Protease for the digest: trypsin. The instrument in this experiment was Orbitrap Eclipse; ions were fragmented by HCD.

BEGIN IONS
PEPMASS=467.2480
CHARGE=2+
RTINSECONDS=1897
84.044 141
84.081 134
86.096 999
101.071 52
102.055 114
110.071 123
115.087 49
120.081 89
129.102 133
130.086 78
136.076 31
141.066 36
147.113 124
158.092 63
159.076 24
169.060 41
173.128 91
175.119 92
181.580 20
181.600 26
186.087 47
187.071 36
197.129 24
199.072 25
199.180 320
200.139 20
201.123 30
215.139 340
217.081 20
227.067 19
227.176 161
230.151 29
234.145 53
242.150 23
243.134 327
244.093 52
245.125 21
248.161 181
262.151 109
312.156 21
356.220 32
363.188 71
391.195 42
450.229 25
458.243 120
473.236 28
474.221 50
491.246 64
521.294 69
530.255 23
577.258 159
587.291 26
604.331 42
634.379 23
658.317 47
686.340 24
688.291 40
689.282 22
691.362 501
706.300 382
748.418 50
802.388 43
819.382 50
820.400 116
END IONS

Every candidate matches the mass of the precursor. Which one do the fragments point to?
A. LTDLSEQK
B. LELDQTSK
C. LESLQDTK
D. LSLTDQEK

Answer: C

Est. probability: 99%
Fragment matches: 84.044 [imm(E-18)]; 84.081 [imm(K-17)]; 86.096 [imm(L/I)]; 101.071 [imm(Q)]; 102.055 [imm(E)]; 129.102 [y1-18]; 130.086 [y1-17]; 147.113 [y1]; 173.128 [internal SL-28]; 199.072 [internal ES-18]; 201.123 [internal SL]; 215.139 [a2]; 217.081 [internal ES]; 230.151 [y2-18]; 242.150 [internal LQ]; 243.134 [b2]; 244.093 [internal QD]; 248.161 [y2]; 312.156 [b3-18]; 363.188 [y3]; 458.243 [precursor-18(2+)]; 473.236 [y4-18]; 474.221 [y4-17]; 491.246 [y4]; 604.331 [y5]; 686.340 [b6]; 691.362 [y6]; 802.388 [y7-18]; 820.400 [y7]